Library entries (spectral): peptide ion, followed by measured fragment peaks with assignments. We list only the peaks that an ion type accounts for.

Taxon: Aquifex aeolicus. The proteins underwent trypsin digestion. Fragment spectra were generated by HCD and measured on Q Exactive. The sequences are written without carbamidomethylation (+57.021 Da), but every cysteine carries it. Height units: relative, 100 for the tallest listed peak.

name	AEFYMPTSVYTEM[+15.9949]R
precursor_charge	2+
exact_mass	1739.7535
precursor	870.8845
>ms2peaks
201.087 ; intensité 42 [b2+]
348.156 ; intensité 55 [b3+]
451.202 ; intensité 10 [y3+]
483.225 ; intensité 16 [a4+]
511.217 ; intensité 23 [b4+]
552.245 ; intensité 11 [y4+]
715.309 ; intensité 18 [y5+]
901.412 ; intensité 14 [y7+]
1035.513 ; intensité 100 [y9-CH4SO+]
1099.509 ; intensité 96 [y9+]
1166.557 ; intensité 17 [y10-CH4SO+]
1230.560 ; intensité 21 [y10+]
1231.573 ; intensité 23 [y10+ isotope]
P(correct): 99%

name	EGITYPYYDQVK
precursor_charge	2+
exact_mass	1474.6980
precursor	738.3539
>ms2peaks
169.061 ; intensité 8 [b2-H2O+]
187.071 ; intensité 17 [b2+]
200.139 ; intensité 11 [QV-CO internal]
215.138 ; intensité 15 [IT internal]
228.134 ; intensité 9 [QV internal]
237.123 ; intensité 10 [TY-CO internal]
265.117 ; intensité 6 [TY internal]
383.192 ; intensité 25 [b4-H2O+]
456.729 ; intensité 10 [y7++]
489.261 ; intensité 9 [y4+]
564.258 ; intensité 8 [b5+]
815.399 ; intensité 12 [y6+]
912.445 ; intensité 100 [y7+]
1075.514 ; intensité 22 [y8+]
1176.558 ; intensité 23 [y9+]
P(correct): 99%